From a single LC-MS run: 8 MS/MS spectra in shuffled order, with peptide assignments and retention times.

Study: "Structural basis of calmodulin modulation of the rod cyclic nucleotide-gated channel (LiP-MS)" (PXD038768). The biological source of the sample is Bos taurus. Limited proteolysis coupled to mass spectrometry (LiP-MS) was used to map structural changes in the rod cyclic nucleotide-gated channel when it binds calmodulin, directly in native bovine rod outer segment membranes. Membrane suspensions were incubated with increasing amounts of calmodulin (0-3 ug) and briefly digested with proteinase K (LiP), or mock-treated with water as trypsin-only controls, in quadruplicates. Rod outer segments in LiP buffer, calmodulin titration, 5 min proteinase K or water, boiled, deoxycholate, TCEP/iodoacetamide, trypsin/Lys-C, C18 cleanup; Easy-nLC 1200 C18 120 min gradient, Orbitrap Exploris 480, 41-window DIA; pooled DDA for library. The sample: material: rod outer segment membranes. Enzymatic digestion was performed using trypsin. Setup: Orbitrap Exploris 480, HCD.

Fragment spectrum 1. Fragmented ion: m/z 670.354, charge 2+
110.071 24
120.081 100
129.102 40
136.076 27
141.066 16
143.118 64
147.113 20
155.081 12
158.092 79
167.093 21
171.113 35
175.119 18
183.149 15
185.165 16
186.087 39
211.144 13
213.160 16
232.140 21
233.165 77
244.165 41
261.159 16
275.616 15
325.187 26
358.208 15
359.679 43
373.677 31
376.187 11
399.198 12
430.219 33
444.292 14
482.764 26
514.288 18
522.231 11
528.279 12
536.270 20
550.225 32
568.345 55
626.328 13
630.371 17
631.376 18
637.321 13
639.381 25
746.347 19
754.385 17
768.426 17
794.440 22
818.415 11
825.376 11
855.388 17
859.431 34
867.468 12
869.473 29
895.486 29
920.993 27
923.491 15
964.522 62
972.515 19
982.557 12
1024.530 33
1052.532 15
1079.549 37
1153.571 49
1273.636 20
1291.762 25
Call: FIDPLQNLHDK, probability 99%
Annotation: 120.081: Imm-F, 233.165: a_2, 964.522: y_8, 129.102: y_1-H2O, 1079.549: y_9, 482.764: y_8 2+, 110.071: Imm-H, 147.113: y_1, 754.385: y_6, 261.159: b_2, 923.491: b_8-H2O, 626.328: y_5, 867.468: y_7, 399.198: y_3, 376.187: b_3
RT (min): 82.5

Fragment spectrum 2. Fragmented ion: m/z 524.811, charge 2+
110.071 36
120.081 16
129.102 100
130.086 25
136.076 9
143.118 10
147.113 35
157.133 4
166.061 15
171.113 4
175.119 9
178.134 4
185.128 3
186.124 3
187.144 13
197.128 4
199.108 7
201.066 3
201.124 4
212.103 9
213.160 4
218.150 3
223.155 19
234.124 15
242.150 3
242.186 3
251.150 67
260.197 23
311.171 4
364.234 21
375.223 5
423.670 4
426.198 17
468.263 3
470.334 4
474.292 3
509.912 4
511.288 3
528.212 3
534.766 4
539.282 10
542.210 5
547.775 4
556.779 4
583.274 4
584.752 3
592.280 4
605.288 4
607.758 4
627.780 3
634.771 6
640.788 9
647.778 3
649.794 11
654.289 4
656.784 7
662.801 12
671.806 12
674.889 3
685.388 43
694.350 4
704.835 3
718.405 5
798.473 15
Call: LHIPNVDLK, probability 99%
Annotation: 129.102: y_1-H2O, 251.150: b_2, 685.388: y_6, 110.071: Imm-H, 147.113: y_1, 130.086: y_1-NH3, 260.197: y_2, 364.234: b_3, 223.155: a_2, 426.198: internal PNVD, 798.473: y_7, 539.282: internal PNVDL, 212.103: internal PN, 375.223: y_3, 311.171: internal PNV, 474.292: y_4, 242.186: y_2-H2O
RT (min): 73.7

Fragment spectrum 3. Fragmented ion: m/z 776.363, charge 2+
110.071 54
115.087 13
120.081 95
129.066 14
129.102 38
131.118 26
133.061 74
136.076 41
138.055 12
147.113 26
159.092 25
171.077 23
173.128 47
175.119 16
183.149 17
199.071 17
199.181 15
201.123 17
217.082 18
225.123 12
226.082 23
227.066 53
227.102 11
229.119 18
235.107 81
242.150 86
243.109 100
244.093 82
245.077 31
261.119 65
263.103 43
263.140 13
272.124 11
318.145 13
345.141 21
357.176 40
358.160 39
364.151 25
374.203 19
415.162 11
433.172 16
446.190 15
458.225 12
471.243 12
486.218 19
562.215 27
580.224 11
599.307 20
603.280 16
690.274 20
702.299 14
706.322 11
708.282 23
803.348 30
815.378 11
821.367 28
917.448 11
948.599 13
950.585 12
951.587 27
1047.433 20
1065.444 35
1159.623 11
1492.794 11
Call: DFTSEQIDEILQN, probability 99%
Annotation: 243.109: y_2-H2O, 120.081: Imm-F, 242.150: internal QI, 244.093: y_2-NH3, 235.107: a_2, 133.061: y_1, 261.119: y_2, 227.066: internal DE-H2O, 263.103: b_2, 357.176: y_3-NH3, 358.160: internal IDE, 1065.444: b_9, 245.077: internal DE, 821.367: b_7, 562.215: b_5-H2O, 364.151: b_3, 708.282: b_6, 345.141: internal SEQ, 1047.433: b_9-H2O, 690.274: b_6-H2O, 599.307: y_5-NH3, 374.203: y_3, 486.218: internal EQID, 217.082: internal SE, 229.119: internal ID, 199.071: internal SE-H2O, 201.123: internal ID-CO, 433.172: b_4-H2O, 446.190: internal TSEQ, 458.225: internal SEQI, 471.243: internal IDEI, 580.224: b_5
RT (min): 110.4

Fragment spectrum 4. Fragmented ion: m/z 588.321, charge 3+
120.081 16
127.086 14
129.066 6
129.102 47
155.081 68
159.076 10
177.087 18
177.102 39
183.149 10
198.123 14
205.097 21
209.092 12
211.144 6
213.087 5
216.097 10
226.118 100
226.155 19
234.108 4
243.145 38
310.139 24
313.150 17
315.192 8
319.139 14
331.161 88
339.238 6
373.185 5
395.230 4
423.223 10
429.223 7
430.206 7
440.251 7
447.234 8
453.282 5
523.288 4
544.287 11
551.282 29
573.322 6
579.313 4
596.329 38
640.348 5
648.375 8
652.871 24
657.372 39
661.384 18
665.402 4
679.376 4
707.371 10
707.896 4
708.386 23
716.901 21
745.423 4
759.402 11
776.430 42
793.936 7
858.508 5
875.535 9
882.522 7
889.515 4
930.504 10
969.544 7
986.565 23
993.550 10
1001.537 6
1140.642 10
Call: GFNKPIPKPPDLQPGAS, probability 99%
Annotation: 226.118: internal QP, 331.161: y_4, 155.081: internal PG, 177.102: a_2, 657.372: b_6, 596.329: b_11 2+, 243.145: internal NK, 551.282: internal PPDLQ, 652.871: b_12 2+, 310.139: internal PPD, 708.386: b_13-NH3 2+, 205.097: b_2, 716.901: b_13 2+, 226.155: internal KP, 177.087: y_2, 313.150: y_4-H2O, 120.081: Imm-F, 198.123: internal QP-CO, 127.086: internal PG-CO, 319.139: b_3, 544.287: b_5, 159.076: y_2-H2O, 183.149: internal PI-CO, 216.097: y_3-H2O, 423.223: internal PPDL, 648.375: internal PKPPDL, 447.234: b_4, 429.223: b_4-H2O, 430.206: b_4-NH3, 882.522: b_8, 793.936: b_15 2+, 339.238: internal KPI, 129.066: internal GA, 211.144: internal PI, 213.087: internal PD, 640.348: b_6-NH3, 453.282: internal NKPI, 234.108: y_3, 707.896: b_13-H2O 2+
RT (min): 68.9

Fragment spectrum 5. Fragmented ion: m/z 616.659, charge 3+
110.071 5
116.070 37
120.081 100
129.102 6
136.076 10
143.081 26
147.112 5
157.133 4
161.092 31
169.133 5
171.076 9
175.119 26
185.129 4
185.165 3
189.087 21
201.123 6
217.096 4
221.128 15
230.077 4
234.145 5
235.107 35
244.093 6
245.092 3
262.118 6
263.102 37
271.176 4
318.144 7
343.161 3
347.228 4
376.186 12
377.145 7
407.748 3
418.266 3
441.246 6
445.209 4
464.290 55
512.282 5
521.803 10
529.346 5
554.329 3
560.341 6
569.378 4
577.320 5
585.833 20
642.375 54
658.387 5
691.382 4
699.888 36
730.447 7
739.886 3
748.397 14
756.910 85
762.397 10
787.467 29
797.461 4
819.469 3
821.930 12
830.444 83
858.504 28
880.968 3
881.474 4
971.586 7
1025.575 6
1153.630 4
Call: STFNDLQDLREQILR, probability 99%
Annotation: 120.081: Imm-F, 756.910: y_12 2+, 830.444: y_13 2+, 464.290: y_7 2+, 642.375: y_10 2+, 699.888: y_11 2+, 161.092: a_2, 175.119: y_1, 189.087: b_2, 585.833: y_9 2+, 748.397: y_12-NH3 2+, 821.930: y_13-NH3 2+, 521.803: y_8 2+, 171.076: b_2-H2O, 377.145: internal FND, 318.144: b_3-H2O, 262.118: internal FN, 244.093: internal QD, 1025.575: y_8-NH3, 577.320: y_9-NH3 2+, 529.346: y_4, 658.387: y_5, 230.077: internal ND, 881.474: y_14 2+ isotope, 271.176: y_2-NH3, 1153.630: y_9-NH3, 797.461: y_6-NH3, 691.382: y_11-NH3 2+, 343.161: internal NDL, 407.748: y_6 2+, 880.968: y_14 2+
RT (min): 106.1

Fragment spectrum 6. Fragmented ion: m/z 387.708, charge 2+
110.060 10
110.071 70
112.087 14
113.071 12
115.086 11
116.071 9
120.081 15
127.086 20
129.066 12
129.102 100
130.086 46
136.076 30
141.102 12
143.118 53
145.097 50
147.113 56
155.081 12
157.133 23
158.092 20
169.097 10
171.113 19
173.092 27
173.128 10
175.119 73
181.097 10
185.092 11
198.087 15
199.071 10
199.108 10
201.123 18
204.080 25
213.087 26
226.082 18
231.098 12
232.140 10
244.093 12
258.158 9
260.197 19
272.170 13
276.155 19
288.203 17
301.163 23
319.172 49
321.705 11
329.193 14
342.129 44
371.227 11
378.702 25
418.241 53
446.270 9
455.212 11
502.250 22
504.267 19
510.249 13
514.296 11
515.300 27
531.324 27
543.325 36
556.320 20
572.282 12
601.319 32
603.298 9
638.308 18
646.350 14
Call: QDIVSGR, probability 99%
Annotation: 175.119: y_1, 418.241: y_4, 319.172: y_3, 531.324: y_5, 378.702: p-H2O 2+, 301.163: y_3-H2O, 158.092: y_1-NH3, 226.082: b_2-H2O, 112.087: Imm-R-NH3, 646.350: y_6, 244.093: b_2, 514.296: y_5-NH3, 232.140: y_2
RT (min): 21.2

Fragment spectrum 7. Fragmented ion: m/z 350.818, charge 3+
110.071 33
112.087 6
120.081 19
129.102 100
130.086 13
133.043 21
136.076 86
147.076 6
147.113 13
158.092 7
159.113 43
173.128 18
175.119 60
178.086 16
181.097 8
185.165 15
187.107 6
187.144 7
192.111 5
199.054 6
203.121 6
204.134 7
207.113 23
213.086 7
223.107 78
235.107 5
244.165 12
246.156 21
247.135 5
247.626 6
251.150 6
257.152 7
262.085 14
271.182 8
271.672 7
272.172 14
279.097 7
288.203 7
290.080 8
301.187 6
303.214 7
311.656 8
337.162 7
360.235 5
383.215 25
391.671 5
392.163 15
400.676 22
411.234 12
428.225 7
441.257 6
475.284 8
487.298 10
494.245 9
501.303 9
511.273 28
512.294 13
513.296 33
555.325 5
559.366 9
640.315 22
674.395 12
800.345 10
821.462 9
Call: SYC(+57.02)EQHAR, probability 99%
Annotation: 136.076: Imm-Y, 223.107: a_2, 175.119: y_1, 110.071: Imm-H, 511.273: y_4, 383.215: y_3, 400.676: y_6 2+, 640.315: y_5, 133.043: Imm-C(cam), 246.156: y_2, 392.163: y_6-NH3 2+, 262.085: internal C(+57.02)E-CO, 800.345: y_6, 494.245: y_4-NH3, 311.656: y_5-H2O 2+, 290.080: internal C(+57.02)E, 337.162: internal QHA, 158.092: y_1-NH3, 112.087: Imm-R-NH3, 247.626: y_4-NH3 2+, 192.111: y_3 2+, 391.671: y_6-H2O 2+
RT (min): 11.3

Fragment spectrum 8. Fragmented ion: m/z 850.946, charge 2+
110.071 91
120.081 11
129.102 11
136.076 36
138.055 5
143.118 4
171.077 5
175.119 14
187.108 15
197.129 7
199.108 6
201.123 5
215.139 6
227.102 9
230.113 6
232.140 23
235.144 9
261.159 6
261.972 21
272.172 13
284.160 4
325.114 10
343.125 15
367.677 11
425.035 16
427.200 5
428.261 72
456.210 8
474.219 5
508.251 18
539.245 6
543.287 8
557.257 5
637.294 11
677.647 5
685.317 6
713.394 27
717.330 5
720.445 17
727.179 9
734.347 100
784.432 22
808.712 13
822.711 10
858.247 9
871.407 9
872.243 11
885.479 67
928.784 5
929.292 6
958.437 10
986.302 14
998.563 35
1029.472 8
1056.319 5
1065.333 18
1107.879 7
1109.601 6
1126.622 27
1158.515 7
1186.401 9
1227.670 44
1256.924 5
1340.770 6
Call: GDSTLTQITAGLDPVGR, probability 99%
Annotation: 428.261: y_4, 885.479: y_9, 1227.670: y_12, 998.563: y_10, 713.394: y_7, 1126.622: y_11, 232.140: y_2, 784.432: y_8, 343.125: b_4-H2O, 175.119: y_1, 456.210: b_5-H2O, 543.287: y_5, 1109.601: y_11-NH3, 685.317: b_7-H2O, 230.113: internal TAG, 557.257: b_6-H2O, 474.219: b_5
RT (min): 100.9